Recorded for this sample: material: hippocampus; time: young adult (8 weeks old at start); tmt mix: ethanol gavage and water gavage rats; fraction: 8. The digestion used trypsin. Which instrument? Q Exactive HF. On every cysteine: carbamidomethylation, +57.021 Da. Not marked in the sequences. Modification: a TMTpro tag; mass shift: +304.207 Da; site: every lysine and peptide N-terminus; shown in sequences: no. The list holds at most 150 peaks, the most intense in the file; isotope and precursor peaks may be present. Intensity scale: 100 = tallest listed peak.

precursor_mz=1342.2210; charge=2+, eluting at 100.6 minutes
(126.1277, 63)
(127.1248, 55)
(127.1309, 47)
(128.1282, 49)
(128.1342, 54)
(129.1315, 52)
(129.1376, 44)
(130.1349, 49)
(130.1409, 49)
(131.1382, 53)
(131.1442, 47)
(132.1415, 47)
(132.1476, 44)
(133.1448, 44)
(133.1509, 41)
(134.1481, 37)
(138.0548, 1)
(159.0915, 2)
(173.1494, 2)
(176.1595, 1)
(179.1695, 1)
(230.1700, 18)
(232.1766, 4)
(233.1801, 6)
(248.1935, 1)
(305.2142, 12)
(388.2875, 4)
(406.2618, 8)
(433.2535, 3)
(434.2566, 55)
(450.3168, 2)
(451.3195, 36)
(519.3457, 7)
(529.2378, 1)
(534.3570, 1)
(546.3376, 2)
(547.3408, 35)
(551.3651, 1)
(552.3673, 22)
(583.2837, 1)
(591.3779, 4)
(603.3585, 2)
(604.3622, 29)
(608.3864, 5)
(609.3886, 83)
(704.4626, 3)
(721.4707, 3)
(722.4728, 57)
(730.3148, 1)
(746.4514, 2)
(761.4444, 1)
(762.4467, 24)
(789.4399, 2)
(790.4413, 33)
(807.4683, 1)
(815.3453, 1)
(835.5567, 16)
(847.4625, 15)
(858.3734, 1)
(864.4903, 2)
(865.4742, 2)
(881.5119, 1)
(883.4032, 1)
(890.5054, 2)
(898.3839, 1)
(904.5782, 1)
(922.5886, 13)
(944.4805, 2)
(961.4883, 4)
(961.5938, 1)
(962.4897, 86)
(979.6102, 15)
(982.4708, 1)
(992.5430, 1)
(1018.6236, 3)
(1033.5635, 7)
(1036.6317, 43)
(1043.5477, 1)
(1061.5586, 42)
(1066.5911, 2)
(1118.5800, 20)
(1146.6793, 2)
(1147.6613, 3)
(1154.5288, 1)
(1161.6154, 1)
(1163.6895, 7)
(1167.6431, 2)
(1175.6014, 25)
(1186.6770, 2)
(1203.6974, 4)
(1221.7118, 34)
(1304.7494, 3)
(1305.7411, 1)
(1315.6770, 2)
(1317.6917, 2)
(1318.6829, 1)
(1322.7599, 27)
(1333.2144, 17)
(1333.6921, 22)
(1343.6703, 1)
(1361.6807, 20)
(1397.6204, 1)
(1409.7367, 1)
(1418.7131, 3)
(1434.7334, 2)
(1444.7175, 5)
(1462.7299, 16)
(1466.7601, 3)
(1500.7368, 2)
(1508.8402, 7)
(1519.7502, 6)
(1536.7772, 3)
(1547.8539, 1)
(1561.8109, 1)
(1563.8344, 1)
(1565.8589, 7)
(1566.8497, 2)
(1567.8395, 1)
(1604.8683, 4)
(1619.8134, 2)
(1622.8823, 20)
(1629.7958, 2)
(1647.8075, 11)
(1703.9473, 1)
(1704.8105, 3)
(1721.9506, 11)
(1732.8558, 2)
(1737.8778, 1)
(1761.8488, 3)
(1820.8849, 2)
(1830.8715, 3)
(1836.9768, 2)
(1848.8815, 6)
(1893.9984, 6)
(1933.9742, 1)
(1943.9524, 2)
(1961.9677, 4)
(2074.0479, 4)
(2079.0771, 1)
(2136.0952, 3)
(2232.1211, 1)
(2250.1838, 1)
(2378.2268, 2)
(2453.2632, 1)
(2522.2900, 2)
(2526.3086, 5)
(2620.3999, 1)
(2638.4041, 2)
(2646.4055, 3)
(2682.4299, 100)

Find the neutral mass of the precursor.
2682.427 Da; that is (m/z − 1.00728) times 2.

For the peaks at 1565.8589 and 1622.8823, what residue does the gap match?
Gap 57.0234: glycine (G), residue mass 57.0215.

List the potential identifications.
EIGWGDVGGWTGQGGSILGTK (secure, 99%)

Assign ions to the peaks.
451.3195 is y1, 552.3673 is y2, 609.3886 is y3, 722.4728 is y4, 835.5567 is y5, 922.5886 is y6, 979.6102 is y7, 1036.6317 is y8, 1221.7118 is y10, 1322.7599 is y11, 1508.8402 is y12, 1565.8589 is y13, 1622.8823 is y14, 1721.9506 is y15, 1836.9768 is y16, 1893.9984 is y17, 2250.1838 is y20, 434.2566 is b1, 547.3408 is b2, 604.3622 is b3, 790.4413 is b4, 847.4625 is b5, 962.4897 is b6, 1061.5586 is b7, 1118.5800 is b8, 1175.6014 is b9, 1361.6807 is b10, 1462.7299 is b11, 1519.7502 is b12, 1647.8075 is b13, 1761.8488 is b15, 1848.8815 is b16, 1961.9677 is b17, 534.3570 is y2-H2O, 591.3779 is y3-H2O, 704.4626 is y4-H2O, 904.5782 is y6-H2O, 961.5938 is y7-H2O, 1018.6236 is y8-H2O, 1146.6793 is y9-H2O, 1147.6613 is y9-NH3, 1203.6974 is y10-H2O, 1304.7494 is y11-H2O, 1547.8539 is y13-H2O, 1604.8683 is y14-H2O, 1703.9473 is y15-H2O, 944.4805 is b6-H2O, 1043.5477 is b7-H2O, 1444.7175 is b11-H2O, 1629.7958 is b13-H2O, 1830.8715 is b16-H2O, 1943.9524 is b17-H2O, 406.2618 is a1, 519.3457 is a2, 762.4467 is a4, 1033.5635 is a7, 1333.6921 is a10, 1434.7334 is a11, 1619.8134 is a13, 1820.8849 is a16, 1933.9742 is a17, 1333.2144 is prec-H2O++, 159.0915 is immonium W, 305.2142 is tag ion, 126.1277 is reporter ion, 127.1248 is reporter ion, 127.1309 is reporter ion, 128.1282 is reporter ion, 128.1342 is reporter ion, 129.1315 is reporter ion, 129.1376 is reporter ion, 130.1349 is reporter ion, 130.1409 is reporter ion, 131.1382 is reporter ion, 131.1442 is reporter ion, 132.1415 is reporter ion, 132.1476 is reporter ion, 133.1448 is reporter ion, 133.1509 is reporter ion, 134.1481 is reporter ion, 1566.8497 is y13 iso1

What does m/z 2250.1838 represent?
At m/z 2250.1838 the ion is y20, which denotes the last 20 residues (IGWGDVGGWTGQGGSILGTK), charge 1+.

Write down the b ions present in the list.
b1, b2, b3, b4, b5, b6, b7, b8, b9, b10, b11, b12, b13, b15, b16 and b17.

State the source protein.
ATP-dependent 6-phosphofructokinase, platelet type (Pfkp, P47860), residues 460 to 480.